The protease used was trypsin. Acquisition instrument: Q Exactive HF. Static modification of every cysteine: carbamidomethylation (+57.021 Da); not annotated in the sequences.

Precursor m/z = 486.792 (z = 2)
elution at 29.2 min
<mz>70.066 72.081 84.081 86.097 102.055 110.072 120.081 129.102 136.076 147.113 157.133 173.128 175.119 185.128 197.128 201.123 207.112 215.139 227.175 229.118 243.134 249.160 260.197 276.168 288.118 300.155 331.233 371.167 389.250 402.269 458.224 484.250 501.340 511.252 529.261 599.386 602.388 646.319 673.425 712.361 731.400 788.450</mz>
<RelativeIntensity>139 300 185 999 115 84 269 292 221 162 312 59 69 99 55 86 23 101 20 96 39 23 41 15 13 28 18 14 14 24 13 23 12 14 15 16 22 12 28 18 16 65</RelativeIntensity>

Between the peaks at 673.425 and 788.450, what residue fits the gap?
Gap: 115.025 | Match: aspartate (D) | Residue mass: 115.027

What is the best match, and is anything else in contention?
- ALDATVAAIK	99%

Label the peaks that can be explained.
72.081 → immonium V
84.081 → immonium K-NH3
86.097 → immonium L/I
129.102 → y1-H2O+
147.113 → y1+
157.133 → a2+
173.128 → int TV-CO
185.128 → b2+
201.123 → int TV
229.118 → int LD
260.197 → y2+
288.118 → int DAT
300.155 → b3+
331.233 → y3+
402.269 → y4+
501.340 → y5+
602.388 → y6+
673.425 → y7+
788.450 → y8+

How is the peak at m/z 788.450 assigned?
The m/z 788.450 peak is y8+, meaning the last 8 residues (DATVAAIK), charge 1+.

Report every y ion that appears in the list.
y1, y2, y3, y4, y5, y6, y7 and y8.